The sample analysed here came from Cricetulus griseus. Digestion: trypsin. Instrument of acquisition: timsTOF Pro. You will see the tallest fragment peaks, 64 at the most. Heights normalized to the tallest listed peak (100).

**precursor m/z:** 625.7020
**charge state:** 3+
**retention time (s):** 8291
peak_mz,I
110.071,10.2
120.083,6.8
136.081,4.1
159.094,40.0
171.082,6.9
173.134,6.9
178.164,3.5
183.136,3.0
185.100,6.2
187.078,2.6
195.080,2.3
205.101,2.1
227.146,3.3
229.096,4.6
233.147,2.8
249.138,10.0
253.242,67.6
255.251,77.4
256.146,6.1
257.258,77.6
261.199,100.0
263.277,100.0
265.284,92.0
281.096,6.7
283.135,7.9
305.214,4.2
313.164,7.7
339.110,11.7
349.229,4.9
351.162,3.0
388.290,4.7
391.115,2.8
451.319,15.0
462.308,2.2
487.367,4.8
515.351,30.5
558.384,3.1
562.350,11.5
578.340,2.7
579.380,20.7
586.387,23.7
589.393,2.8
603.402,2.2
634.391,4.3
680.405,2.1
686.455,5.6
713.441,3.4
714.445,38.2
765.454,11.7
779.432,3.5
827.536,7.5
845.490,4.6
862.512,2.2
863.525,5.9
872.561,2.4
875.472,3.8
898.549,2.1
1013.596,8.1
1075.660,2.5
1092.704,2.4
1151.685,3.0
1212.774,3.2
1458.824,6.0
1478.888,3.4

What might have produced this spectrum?
(tmtpro)-PLAQLADPWQK(tmtpro) - 99%

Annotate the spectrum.
y1 +K(tmtpro) = 451.319, y2 +Q = 579.380, y3 +W = 765.454, y4 +P = 862.512, b2 +(tmtpro)-PL = 515.351, b3 +A = 586.387, b4 +Q = 714.445, b5 +L = 827.536, b7 +AD = 1013.596, y2-NH3 = 562.350, y4-NH3 = 845.490, a4 = 686.455, W immonium = 159.094, tag ion = 305.214

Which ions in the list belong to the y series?
y1, y2, y3 and y4.

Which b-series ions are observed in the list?
b2, b3, b4, b5 and b7.

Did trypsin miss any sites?
There are none.

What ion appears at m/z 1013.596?
At m/z 1013.596: b7, corresponding to the first 7 residues (PLAQLAD), charge 1+.